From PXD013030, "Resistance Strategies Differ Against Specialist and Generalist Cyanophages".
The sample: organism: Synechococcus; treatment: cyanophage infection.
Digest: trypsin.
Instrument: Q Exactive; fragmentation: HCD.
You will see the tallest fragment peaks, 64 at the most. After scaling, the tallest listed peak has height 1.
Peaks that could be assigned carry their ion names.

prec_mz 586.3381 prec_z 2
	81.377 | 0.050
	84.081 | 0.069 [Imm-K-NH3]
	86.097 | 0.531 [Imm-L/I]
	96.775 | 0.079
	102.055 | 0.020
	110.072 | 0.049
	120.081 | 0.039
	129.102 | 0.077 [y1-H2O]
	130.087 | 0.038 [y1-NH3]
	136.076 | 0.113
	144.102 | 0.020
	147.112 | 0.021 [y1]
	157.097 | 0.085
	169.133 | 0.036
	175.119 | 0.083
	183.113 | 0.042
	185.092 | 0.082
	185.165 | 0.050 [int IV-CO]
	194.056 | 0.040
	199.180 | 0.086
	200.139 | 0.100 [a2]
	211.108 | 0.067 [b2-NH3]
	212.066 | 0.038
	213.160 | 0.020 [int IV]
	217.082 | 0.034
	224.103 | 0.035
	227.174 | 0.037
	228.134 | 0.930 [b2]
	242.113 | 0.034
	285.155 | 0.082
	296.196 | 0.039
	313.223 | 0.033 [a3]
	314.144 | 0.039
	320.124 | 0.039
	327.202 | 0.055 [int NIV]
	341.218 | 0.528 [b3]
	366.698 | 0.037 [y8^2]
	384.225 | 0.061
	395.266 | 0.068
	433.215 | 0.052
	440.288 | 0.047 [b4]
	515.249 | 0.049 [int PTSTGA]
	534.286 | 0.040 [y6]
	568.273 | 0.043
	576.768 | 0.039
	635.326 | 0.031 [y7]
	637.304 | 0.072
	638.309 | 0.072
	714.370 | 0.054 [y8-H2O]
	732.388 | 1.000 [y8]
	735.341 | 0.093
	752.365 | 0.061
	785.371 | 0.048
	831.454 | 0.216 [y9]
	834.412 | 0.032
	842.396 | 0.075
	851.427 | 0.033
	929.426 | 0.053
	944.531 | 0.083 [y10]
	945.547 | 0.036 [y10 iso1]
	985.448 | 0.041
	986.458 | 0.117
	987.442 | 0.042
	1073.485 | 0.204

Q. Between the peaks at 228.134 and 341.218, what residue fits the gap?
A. The match is leucine or isoleucine (L/I): gap 113.084, residue mass 113.084.

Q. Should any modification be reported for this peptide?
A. The answer is no.

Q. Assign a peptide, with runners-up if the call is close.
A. INIVPTSTGAAK, almost certain, 99%

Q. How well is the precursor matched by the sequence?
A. The mass error is +0.7 ppm, as the calculated m/z is 586.3377.

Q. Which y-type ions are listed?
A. y1, y6, y7, y8, y9 and y10.